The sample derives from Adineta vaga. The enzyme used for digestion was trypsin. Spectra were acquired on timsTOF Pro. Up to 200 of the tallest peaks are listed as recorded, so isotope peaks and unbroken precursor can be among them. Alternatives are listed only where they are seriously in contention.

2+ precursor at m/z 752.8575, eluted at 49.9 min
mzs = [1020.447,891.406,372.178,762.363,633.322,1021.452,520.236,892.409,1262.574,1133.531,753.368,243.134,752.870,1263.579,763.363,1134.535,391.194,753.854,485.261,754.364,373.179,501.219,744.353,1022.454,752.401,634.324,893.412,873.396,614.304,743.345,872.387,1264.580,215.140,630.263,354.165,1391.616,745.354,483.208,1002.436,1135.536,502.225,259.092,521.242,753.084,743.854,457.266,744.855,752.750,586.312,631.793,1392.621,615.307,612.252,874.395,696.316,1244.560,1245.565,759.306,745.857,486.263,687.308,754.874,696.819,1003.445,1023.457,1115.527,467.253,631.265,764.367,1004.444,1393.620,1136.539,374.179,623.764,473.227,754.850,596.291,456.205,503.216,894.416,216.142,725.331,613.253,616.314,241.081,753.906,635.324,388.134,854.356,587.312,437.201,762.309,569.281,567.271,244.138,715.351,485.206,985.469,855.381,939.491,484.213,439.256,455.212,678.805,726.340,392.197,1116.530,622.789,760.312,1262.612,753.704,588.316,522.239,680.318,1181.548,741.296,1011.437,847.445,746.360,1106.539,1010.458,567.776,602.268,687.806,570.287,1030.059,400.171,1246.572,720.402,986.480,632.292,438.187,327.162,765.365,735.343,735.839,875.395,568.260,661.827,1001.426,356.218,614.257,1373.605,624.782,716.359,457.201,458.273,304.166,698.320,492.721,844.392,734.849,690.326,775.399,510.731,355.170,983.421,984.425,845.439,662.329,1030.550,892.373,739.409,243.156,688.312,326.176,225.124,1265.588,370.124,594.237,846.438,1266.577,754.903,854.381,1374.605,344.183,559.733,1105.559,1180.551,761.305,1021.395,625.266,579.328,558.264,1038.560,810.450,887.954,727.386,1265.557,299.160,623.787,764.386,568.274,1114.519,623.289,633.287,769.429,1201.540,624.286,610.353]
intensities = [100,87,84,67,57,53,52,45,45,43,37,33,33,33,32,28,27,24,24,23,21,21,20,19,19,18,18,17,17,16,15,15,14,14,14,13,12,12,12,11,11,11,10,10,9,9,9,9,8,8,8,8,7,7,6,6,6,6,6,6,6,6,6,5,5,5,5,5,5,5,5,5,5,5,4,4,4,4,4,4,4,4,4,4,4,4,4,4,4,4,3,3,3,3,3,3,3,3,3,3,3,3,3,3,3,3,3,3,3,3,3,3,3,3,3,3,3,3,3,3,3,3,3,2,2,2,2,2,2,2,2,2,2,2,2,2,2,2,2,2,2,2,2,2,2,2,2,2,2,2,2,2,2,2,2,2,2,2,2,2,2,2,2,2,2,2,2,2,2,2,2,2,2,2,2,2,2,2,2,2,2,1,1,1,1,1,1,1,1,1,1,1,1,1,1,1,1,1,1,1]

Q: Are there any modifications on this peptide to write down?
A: No, none to report.

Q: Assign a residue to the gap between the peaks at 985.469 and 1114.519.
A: It works out to 129.050, which fits glutamate (E) (residue mass 129.043).

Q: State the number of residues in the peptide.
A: The peptide is 12 residues long.

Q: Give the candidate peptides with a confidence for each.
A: IEELEEELESER [very high]

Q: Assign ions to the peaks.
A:
1020.447 → y8
891.406 → y7
372.178 → b3
762.363 → y6
633.322 → y5
1021.452 → y8 iso1
520.236 → y4
892.409 → y7 iso1
1262.574 → y10
1133.531 → y9
243.134 → b2
1263.579 → y10 iso1
763.363 → y6 iso1
1134.535 → y9 iso1
391.194 → y3
485.261 → b4
373.179 → b3 iso1
501.219 → int(EELE)
1022.454 → y8 iso2
634.324 → y5 iso1
893.412 → y7 iso2
873.396 → y7-H2O
614.304 → b5
743.345 → b6
872.387 → b7
1264.580 → y10 iso2
215.140 → a2
354.165 → b3-H2O
1391.616 → y11
1002.436 → y8-H2O
1135.536 → y9 iso2
502.225 → y4-H2O
259.092 → int(EE)
521.242 → y4 iso1
457.266 → a4
586.312 → a5
631.793 → y10(2+)
1392.621 → y11 iso1
615.307 → b5 iso1
874.395 → y7-H2O iso1
696.316 → y11(2+)
1244.560 → y10-H2O
1245.565 → y10-H2O iso1
486.263 → b4 iso1
687.308 → y11-H2O(2+)
696.819 → y11(2+) iso1
1003.445 → y8-H2O iso1
1023.457 → y8 iso3
1115.527 → y9-H2O
467.253 → b4-H2O
764.367 → y6 iso2
1004.444 → y8-H2O iso2
1393.620 → y11 iso2
1136.539 → y9 iso3
374.179 → b3 iso2
596.291 → b5-H2O
503.216 → y4-NH3
894.416 → y7 iso3
216.142 → a2 iso1
725.331 → b6-H2O
616.314 → b5 iso2
241.081 → int(EE-H2O)
635.324 → y5 iso2
388.134 → int(EEE)
587.312 → a5 iso1
437.201 → y7-H2O(2+)
567.271 → y9(2+)
244.138 → b2 iso1
715.351 → a6
985.469 → b8
726.340 → b6-H2O iso1
392.197 → y3 iso1
1116.530 → y9-H2O iso1
622.789 → y10-H2O(2+)
588.316 → a5 iso2
567.776 → y9(2+) iso1
687.806 → y11-H2O(2+) iso1
1246.572 → y10-H2O iso2
986.480 → b8 iso1
632.292 → y10(2+) iso1
765.365 → y6 iso3
875.395 → y7-H2O iso2
1373.605 → y11-H2O
716.359 → a6 iso1
458.273 → a4 iso1
304.166 → y2
844.392 → a7
510.731 → y8(2+)
355.170 → b3-H2O iso1
688.312 → y11-H2O(2+) iso2
225.124 → b2-H2O
1265.588 → y10 iso3
370.124 → int(EEE-H2O)
854.381 → b7-H2O
1374.605 → y11-H2O iso1
344.183 → a3
558.264 → y9-H2O(2+)
623.787 → y10-H2O(2+) iso2
568.274 → y9(2+) iso2
1114.519 → b9
623.289 → y10-H2O(2+) iso1
1201.540 → b10
624.286 → y10-H2O(2+) iso3